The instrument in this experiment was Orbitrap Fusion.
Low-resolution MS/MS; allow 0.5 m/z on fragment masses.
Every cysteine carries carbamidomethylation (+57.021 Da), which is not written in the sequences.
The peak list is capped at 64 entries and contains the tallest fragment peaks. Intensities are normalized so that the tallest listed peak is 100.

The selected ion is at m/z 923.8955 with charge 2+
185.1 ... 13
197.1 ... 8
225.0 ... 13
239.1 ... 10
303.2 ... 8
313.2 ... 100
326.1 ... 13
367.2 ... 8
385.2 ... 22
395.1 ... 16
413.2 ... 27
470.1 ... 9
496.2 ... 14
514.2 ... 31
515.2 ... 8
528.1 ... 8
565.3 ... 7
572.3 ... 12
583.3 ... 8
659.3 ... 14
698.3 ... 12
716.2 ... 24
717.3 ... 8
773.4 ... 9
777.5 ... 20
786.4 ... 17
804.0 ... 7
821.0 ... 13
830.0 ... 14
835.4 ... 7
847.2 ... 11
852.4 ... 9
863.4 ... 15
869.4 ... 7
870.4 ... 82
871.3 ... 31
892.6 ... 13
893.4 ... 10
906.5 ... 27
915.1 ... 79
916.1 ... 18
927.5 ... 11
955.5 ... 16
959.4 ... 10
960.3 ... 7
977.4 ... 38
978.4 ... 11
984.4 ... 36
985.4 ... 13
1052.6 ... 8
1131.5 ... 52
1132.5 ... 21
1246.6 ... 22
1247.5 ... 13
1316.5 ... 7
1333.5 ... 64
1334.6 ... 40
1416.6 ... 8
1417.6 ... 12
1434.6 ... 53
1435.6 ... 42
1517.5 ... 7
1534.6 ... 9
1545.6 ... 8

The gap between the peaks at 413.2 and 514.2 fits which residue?
Between the peaks lies a gap of 101.0, matching threonine (T), for which the residue mass is 101.0.

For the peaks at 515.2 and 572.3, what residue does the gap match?
A difference of 57.1 is observed; it matches glycine (G), residue mass 57.0.

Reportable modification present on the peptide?
Yes, specifically a heavy SILAC label on R17.

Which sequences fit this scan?
STSHTSDFNPNSGSDQR(+10), probability 0.99

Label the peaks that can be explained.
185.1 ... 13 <y1>
197.1 ... 8 <?>
225.0 ... 13 <?>
239.1 ... 10 <?>
303.2 ... 8 <?>
313.2 ... 100 <y2>
326.1 ... 13 <?>
367.2 ... 8 <?>
385.2 ... 22 <a4>
395.1 ... 16 <b4-18>
413.2 ... 27 <b4>
470.1 ... 9 <?>
496.2 ... 14 <b5-18>
514.2 ... 31 <b5>
515.2 ... 8 <y4>
528.1 ... 8 <?>
565.3 ... 7 <?>
572.3 ... 12 <y5>
583.3 ... 8 <b6-18>
659.3 ... 14 <y6>
698.3 ... 12 <b7-18>
716.2 ... 24 <b7>
717.3 ... 8 <b7 M+1>
773.4 ... 9 <y7>
777.5 ... 20 <y14-18(2+)>
786.4 ... 17 <y14(2+)>
804.0 ... 7 <?>
821.0 ... 13 <y15-18(2+)>
830.0 ... 14 <y15(2+)>
835.4 ... 7 <a8>
847.2 ... 11 <?>
852.4 ... 9 <y8-18>
863.4 ... 15 <b8>
869.4 ... 7 <?>
870.4 ... 82 <y8>
871.3 ... 31 <y8 M+1>
892.6 ... 13 <?>
893.4 ... 10 <?>
906.5 ... 27 <?>
915.1 ... 79 <prec-18(2+)>
916.1 ... 18 <?>
927.5 ... 11 <?>
955.5 ... 16 <?>
959.4 ... 10 <b9-18>
960.3 ... 7 <?>
977.4 ... 38 <b9>
978.4 ... 11 <b9 M+1>
984.4 ... 36 <y9>
985.4 ... 13 <y9 M+1>
1052.6 ... 8 <?>
1131.5 ... 52 <y10>
1132.5 ... 21 <y10 M+1>
1246.6 ... 22 <y11>
1247.5 ... 13 <y11 M+1>
1316.5 ... 7 <y12-17>
1333.5 ... 64 <y12>
1334.6 ... 40 <y12 M+1>
1416.6 ... 8 <y13-18>
1417.6 ... 12 <y13-17>
1434.6 ... 53 <y13>
1435.6 ... 42 <y13 M+1>
1517.5 ... 7 <b15-17>
1534.6 ... 9 <b15>
1545.6 ... 8 <?>